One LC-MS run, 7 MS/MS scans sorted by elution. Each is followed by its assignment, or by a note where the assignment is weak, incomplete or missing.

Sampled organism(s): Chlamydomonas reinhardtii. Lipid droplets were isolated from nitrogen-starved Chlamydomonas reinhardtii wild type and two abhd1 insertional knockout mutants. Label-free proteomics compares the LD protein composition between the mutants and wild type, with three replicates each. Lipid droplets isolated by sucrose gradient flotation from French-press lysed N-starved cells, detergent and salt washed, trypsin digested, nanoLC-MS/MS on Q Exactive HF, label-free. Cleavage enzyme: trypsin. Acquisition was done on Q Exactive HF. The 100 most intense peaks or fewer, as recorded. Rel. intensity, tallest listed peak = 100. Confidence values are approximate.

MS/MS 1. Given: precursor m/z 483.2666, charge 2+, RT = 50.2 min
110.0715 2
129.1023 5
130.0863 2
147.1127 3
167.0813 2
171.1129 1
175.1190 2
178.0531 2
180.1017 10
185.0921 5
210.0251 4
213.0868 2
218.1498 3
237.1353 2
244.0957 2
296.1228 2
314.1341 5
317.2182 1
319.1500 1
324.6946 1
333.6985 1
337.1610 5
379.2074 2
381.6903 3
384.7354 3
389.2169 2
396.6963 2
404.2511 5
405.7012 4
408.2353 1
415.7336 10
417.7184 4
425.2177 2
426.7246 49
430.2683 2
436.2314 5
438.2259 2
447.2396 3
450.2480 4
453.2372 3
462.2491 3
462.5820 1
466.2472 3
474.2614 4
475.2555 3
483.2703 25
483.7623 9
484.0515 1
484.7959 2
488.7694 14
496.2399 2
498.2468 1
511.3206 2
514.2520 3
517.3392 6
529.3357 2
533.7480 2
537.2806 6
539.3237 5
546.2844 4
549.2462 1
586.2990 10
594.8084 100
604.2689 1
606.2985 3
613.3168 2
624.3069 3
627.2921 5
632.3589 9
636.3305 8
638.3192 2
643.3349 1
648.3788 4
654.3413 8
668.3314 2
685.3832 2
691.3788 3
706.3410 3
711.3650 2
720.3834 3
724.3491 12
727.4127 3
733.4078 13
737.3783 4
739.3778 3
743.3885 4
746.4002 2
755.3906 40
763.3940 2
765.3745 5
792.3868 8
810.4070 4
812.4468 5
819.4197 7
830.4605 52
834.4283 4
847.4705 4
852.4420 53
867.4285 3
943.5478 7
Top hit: LPTDLSVAK, carrying a sodium ion in place of a proton (+21.982 Da) at an undetermined site
Estimated probability: 0.90
Protein's organism: Chlamydomonas reinhardtii
Peak identities:
y1	147.1127
y2	218.1498
y3	317.2182
y4	404.2511
y5	517.3392
y6	654.3413
y7	755.3906
y8	852.4420
y8^2+	426.7246
b8	819.4197
y1-18	129.1023
y1-17	130.0863
y6-18	636.3305
y7-18	737.3783
y8-18	834.4283
y8-18^2+	417.7184
precursor-18^2+	474.2614
precursor^2+	483.2703

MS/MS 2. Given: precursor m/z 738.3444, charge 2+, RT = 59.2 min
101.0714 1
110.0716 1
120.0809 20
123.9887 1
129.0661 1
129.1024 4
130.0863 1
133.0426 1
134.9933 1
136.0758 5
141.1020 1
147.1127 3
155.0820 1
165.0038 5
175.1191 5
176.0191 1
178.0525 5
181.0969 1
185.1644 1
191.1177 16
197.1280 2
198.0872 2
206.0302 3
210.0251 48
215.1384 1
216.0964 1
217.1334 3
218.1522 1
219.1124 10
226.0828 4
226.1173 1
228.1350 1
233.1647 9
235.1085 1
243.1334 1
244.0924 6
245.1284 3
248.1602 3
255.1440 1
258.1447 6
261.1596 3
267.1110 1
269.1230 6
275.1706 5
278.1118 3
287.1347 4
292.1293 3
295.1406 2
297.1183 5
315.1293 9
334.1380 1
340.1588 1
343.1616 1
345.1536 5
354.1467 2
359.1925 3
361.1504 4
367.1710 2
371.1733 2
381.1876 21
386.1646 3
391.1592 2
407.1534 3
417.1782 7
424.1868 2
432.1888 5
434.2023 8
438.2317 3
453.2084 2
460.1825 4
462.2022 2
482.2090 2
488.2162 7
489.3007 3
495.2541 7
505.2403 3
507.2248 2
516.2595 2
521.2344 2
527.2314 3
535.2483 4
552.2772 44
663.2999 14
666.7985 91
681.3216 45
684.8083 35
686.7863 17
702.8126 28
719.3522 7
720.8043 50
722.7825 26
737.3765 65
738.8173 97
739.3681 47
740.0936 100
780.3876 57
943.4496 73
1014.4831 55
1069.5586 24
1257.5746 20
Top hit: FAS[+27.9949]GAAYVEGGYQK
Estimated probability: 0.90
PTMs: formylation on S3
Protein's organism: Chlamydomonas reinhardtii
Peak identities:
y1	147.1127
y2	275.1706
y3	438.2317
y4	495.2541
y5	552.2772
y6	681.3216
y7	780.3876
y8	943.4496
y9	1014.4831
y12	1257.5746
b2	219.1124
b3	334.1380
b4	391.1592
b5	462.2022
y1-18	129.1024
y1-17	130.0863
y2-17	258.1447
y5-17	535.2483
y6-18	663.2999
a2	191.1177
a5	434.2023
internal AS[+27.9949]G-18	226.0828
internal AS[+27.9949]G	244.0924
internal GGY	278.1118
internal AS[+27.9949]GA	315.1293
internal VEGG	343.1616
internal EGGY	407.1534
Imm-Q	101.0714
Imm-F	120.0809
Imm-Y	136.0758

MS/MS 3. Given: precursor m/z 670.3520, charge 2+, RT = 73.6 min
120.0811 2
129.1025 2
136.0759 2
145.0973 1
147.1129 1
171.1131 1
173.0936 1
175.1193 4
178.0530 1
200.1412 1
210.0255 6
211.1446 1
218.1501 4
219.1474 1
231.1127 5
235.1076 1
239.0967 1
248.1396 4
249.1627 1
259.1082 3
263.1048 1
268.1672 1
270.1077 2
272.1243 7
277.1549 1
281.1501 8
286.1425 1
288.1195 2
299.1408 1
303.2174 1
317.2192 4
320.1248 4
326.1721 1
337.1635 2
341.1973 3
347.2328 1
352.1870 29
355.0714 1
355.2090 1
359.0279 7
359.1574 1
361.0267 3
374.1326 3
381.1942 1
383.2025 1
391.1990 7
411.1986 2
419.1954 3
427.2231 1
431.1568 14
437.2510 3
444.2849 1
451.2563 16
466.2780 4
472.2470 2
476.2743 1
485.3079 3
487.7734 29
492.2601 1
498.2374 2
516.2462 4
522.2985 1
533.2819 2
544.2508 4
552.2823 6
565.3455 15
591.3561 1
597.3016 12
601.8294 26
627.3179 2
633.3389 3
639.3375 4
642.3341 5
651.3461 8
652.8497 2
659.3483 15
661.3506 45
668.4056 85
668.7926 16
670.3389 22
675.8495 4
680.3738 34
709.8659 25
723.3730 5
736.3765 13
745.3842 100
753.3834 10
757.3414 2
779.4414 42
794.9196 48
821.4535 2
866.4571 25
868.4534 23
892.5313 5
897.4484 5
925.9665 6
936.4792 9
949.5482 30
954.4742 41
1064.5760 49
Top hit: ATDALLNYETVK picked at isotope +2
Estimated probability: 0.80
Peak identities:
y1	147.1129
y3	347.2328
y4	476.2743
y5	639.3375
y6	753.3834
y7	866.4571
b2	173.0936
b3	288.1195
b4	359.1574
b5	472.2470
y1-18	129.1025
b3-18	270.1077
a2	145.0973
Imm-Y	136.0759

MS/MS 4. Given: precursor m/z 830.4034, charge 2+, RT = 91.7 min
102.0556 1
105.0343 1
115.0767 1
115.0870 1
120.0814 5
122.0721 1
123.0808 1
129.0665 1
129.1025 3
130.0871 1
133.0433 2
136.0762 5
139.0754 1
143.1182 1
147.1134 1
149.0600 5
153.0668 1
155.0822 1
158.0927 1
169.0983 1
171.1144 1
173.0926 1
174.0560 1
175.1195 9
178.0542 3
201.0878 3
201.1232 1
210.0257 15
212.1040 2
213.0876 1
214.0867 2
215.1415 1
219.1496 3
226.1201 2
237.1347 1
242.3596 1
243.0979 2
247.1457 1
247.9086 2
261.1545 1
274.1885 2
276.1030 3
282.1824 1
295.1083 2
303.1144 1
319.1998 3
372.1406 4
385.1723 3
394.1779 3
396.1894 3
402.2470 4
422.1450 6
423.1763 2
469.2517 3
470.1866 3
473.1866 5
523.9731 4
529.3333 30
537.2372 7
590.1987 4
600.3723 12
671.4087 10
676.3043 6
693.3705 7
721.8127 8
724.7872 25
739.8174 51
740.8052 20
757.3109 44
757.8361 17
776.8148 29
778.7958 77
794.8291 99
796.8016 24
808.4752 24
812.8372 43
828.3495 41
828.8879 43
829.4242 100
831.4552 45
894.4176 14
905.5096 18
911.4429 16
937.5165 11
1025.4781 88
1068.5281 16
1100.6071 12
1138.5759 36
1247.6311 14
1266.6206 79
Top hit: VFM[+15.9949]QLNW[+31.9898]YQQVR
Estimated probability: 0.90
PTMs: oxidation on M3 and dioxidation on W7
Protein's organism: Chlamydomonas reinhardtii
Peak identities:
y1	175.1195
y2	274.1885
y3	402.2470
y5	693.3705
y6	911.4429
y7	1025.4781
y8	1138.5759
y9	1266.6206
b2	247.1457
b3	394.1779
y1-17	158.0927
y6-17	894.4176
a2	219.1496
Imm-F	120.0814
Imm-Y	136.0762

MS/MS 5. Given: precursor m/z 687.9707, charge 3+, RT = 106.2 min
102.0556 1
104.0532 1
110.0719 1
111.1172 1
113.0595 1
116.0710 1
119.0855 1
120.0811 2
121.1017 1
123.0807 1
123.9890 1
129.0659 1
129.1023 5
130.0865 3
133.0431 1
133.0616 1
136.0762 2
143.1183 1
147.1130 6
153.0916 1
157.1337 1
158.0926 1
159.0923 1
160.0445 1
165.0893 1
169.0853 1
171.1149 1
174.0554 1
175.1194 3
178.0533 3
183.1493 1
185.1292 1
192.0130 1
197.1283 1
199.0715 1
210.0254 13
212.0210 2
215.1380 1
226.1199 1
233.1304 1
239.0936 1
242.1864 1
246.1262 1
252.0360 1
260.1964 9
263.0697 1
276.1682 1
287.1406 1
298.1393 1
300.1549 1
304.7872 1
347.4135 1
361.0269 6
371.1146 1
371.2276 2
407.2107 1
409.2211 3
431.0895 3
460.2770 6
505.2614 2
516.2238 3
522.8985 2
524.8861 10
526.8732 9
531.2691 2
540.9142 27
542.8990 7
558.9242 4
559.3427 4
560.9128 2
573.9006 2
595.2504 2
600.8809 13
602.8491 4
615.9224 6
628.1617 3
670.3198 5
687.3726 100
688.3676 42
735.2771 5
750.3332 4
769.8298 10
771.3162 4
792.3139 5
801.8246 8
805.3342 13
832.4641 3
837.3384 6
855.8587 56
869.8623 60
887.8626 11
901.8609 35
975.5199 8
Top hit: M[+15.9949]DNSRDLNMDC[+57.0215]IVAEIK with a sodium ion in place of a proton (+21.982 Da); the site is not settled
Estimated probability: 0.90
Peak identities:
y1	147.1130
y2	260.1964
y4	460.2770
y5	559.3427
y7	832.4641
b2	263.0697
b6	735.2771
b13^2+	801.8246
b14^2+	837.3384
b15^2+	901.8609
y1-18	129.1023
y1-17	130.0865
y2-18	242.1864
y3-18	371.2276
b2-64	199.0715
internal VAE	300.1549
Imm-E	102.0556
Imm-M	104.0532
Imm-C(cam)	133.0431

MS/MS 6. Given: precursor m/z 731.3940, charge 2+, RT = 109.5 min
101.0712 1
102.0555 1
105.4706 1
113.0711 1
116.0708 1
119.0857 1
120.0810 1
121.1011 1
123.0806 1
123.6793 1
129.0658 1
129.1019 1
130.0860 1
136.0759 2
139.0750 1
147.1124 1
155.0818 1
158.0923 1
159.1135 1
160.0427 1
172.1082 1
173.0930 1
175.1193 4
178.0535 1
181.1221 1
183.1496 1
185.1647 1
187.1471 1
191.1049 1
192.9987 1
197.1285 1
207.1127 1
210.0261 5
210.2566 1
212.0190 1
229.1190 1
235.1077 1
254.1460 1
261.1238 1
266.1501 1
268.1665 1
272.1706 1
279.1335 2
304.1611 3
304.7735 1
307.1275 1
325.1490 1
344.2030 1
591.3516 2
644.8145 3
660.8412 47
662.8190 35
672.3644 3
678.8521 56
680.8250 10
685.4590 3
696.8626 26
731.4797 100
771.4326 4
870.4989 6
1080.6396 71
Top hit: SFM[+15.9949]PIVVEAISPR
Estimated probability: 0.55
Peak identities:
y1	175.1193
y2	272.1706
y6	672.3644
y7	771.4326
y8	870.4989
y10	1080.6396
b2	235.1077
y1-17	158.0923
a2	207.1127
Imm-E	102.0555
Imm-F	120.0810

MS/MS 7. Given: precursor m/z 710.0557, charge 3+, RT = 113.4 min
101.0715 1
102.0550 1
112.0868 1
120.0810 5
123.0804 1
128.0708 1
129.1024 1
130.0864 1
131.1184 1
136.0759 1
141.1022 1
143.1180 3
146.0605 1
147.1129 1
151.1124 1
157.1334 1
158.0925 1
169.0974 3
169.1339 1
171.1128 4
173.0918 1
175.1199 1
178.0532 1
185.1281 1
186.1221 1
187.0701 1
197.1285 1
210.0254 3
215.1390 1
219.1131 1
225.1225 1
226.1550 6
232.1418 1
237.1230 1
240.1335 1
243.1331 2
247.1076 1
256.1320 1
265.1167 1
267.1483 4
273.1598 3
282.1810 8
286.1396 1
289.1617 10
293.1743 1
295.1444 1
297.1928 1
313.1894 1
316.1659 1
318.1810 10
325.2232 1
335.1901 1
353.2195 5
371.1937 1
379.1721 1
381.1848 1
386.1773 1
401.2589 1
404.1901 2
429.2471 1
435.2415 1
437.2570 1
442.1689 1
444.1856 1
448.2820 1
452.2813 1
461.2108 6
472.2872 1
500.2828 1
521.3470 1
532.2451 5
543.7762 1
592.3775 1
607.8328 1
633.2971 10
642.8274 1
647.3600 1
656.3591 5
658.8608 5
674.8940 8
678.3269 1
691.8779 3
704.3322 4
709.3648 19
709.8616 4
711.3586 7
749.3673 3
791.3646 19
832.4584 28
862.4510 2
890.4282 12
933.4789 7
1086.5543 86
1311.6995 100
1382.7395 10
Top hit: AVFFPALAPKPVVSATAGN[+0.9840]GGR
Estimated probability: 0.99
PTMs: deamidation on N19
Protein's organism: Chlamydomonas reinhardtii
Peak identities:
y1	175.1199
y2	232.1418
y3	289.1617
y4	404.1901
y5	461.2108
y6	532.2451
y7	633.2971
y8	704.3322
y9	791.3646
y10	890.4282
y12	1086.5543
y12^2+	543.7762
y13^2+	607.8328
y14	1311.6995
y14^2+	656.3591
y15	1382.7395
y15^2+	691.8779
y18^2+	832.4584
b2	171.1128
b3	318.1810
y1-17	158.0925
y4-18	386.1773
y5-17	444.1856
a2	143.1180
internal PA-28	141.1022
internal AL-28	157.1334
internal PA	169.0974
internal PV-28	169.1339
internal AT	173.0918
internal AL	185.1281
internal PV	197.1285
internal PK	226.1550
internal FF-28	267.1483
internal PAL	282.1810
internal FF	295.1444
internal APK	297.1928
internal FPA	316.1659
internal KPV	325.2232
internal PALA	353.2195
internal FPAL	429.2471
internal PKPVV	521.3470
Imm-R-17	112.0868
Imm-F	120.0810